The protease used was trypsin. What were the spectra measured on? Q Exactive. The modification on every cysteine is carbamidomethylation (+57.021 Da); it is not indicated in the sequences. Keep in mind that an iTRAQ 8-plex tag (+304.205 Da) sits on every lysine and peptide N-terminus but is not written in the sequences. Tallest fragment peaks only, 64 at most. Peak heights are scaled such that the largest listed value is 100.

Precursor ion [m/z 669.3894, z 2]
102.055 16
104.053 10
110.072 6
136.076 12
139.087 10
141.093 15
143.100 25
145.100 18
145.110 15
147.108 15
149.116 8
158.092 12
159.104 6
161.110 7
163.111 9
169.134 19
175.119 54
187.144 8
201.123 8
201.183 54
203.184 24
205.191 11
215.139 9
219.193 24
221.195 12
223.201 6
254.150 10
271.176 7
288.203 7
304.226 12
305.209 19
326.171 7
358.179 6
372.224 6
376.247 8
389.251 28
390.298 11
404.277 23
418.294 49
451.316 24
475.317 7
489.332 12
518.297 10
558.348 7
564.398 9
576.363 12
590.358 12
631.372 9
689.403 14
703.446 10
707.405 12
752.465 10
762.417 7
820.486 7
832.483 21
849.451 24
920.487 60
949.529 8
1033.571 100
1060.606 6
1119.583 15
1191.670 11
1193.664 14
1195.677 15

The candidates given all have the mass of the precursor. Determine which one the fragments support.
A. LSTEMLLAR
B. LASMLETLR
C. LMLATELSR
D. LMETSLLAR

It is B, LASMLETLR. Matched b and y ions per candidate: 3 for A, 14 for B, 3 for C and 3 for D.

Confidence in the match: almost certain, 99%
Annotation:
- E immonium, 102.055
- M immonium, 104.053
- y(1)-17, 158.092
- y(1), 175.119
- y(2)-17, 271.176
- y(2), 288.203
- y(3)-17, 372.224
- y(3), 389.251
- a(1), 390.298
- b(1), 418.294
- b(2), 489.332
- y(4), 518.297
- b(3)-18, 558.348
- b(3), 576.363
- y(5), 631.372
- b(4)-18, 689.403
- b(4), 707.405
- y(6), 762.417
- b(5), 820.486
- y(7), 849.451
- y(8), 920.487
- b(6), 949.529